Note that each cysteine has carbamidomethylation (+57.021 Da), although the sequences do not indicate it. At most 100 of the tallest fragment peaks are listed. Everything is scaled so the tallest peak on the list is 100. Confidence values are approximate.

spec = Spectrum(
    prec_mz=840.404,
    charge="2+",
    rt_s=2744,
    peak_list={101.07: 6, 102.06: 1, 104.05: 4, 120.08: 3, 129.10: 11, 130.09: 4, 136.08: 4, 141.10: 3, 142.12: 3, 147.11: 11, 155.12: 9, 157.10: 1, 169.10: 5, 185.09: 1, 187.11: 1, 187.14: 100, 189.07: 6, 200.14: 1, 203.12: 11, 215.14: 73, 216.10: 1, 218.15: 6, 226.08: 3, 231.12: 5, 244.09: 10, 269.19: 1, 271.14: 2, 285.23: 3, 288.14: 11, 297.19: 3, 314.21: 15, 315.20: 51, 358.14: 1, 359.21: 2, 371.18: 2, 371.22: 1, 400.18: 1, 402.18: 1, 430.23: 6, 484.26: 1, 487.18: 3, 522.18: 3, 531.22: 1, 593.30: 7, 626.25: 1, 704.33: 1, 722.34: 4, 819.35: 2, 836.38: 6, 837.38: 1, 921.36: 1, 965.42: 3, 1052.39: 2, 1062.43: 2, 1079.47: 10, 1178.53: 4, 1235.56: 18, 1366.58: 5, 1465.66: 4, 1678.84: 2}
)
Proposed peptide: TIVMGVNENEYDPAK, 99%
Theoretical neutral mass: 1678.7872 Da; Explained intensity: 89%; Bond coverage: 13 of 14; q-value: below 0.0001; Protein: Glyceraldehyde-3-phosphate dehydrogenase (HMPREF9195_01187, A0AA87NQA6); Residues: 140-154
Explained peaks: 147.11 [y_1+], 218.15 [y_2+], 315.20 [y_3+], 430.23 [y_4+], 593.30 [y_5+], 722.34 [y_6+], 836.38 [y_7+], 965.42 [y_8+], 1079.47 [y_9+], 1178.53 [y_10+], 1235.56 [y_11+], 1465.66 [y_13+], 215.14 [b_2+], 314.21 [b_3+], 129.10 [y_1-H2O+], 130.09 [y_1-NH3+], 200.14 [y_2-H2O+], 297.19 [y_3-H2O+], 704.33 [y_6-H2O+], 819.35 [y_7-NH3+], 1062.43 [y_9-NH3+], 484.26 [b_5-H2O+], 187.14 [a_2+], 141.10 [int(PA-CO)], 157.10 [int(GV)], 169.10 [int(PA)], 189.07 [int(MG)], 203.12 [int(VM-CO)], 216.10 [int(NE-CO)], 226.08 [int(NE-H2O)], 231.12 [int(VM)], 244.09 [int(NE)], 271.14 [int(GVN)], 288.14 [int(VMG)], 358.14 [int(NEN)], 400.18 [int(GVNE)], 487.18 [int(NENE)], 522.18 [int(NEYD)], 102.06 [Imm-E], 104.05 [Imm-M], 136.08 [Imm-Y]

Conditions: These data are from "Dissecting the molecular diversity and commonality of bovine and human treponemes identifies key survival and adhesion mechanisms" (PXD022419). Proteins were proteolysed with trypsin. The data come from Q Exactive.